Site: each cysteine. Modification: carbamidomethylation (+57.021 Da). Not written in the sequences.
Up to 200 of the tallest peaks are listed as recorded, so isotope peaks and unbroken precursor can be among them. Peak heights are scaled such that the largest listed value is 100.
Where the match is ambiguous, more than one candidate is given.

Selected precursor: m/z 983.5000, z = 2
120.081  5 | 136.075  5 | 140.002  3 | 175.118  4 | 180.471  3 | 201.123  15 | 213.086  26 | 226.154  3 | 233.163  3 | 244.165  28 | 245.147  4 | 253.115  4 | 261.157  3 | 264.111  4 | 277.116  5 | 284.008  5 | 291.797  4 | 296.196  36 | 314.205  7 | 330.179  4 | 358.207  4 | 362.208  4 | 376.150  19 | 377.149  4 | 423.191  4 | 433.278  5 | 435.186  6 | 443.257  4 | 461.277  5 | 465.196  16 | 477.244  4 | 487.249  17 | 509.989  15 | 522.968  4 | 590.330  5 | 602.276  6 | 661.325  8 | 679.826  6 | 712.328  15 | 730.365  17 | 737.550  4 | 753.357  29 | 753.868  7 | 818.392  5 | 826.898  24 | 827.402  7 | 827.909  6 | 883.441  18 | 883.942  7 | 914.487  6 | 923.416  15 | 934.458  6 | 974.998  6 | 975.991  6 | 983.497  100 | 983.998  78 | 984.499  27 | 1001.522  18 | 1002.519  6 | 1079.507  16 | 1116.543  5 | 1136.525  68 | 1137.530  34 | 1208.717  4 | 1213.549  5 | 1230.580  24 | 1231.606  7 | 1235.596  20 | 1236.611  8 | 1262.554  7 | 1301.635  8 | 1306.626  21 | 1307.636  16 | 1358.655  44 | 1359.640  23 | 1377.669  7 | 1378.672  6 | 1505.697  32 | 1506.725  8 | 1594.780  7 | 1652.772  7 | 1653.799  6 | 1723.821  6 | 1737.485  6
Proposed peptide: VTIFFGANDSALKDENPK (0.99)
Modifications: none | Precursor error: +0.6 ppm | Share of listed intensity explained: 57% | From protein: Isoamyl acetate-hydrolyzing esterase 1 homolog (IAH1, Q2TAA2) | Location: 82-99 | Precursor neutral mass: 1964.985 Da | Residues the ladder does not order: V1-T2, A11-L12, P17-K18
Identified fragments: y2 (244.165), y3 (358.207), y4 (487.249), y5 (602.276), y6 (730.365), y8 (914.487), y9 (1001.522), y10 (1116.543), y11 (1230.580), y12 (1301.635), y13 (1358.655), y13++ (679.826), y14 (1505.697), y14++ (753.357), y15 (1652.772), y15++ (826.898), y16++ (883.441), b2 (201.123), b3 (314.205), b4 (461.277), y2-H2O (226.154), y11-NH3 (1213.549), y15-NH3++ (818.392), b3-H2O (296.196), b4-H2O (443.257), b5-H2O (590.330), a4 (433.278), p-NH3++ (974.998), p++ (983.497), internal-IF-CO (233.163), internal-IF (261.157), internal-TIF (362.208), imm(F) (120.081), y15++ iso1 (827.402), y15++ iso2 (827.909), y16++ iso1 (883.942), p++ iso1 (983.998), p++ iso2 (984.499), y9 iso1 (1002.519)

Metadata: Source organism: Homo sapiens. The method of fragmentation was HCD.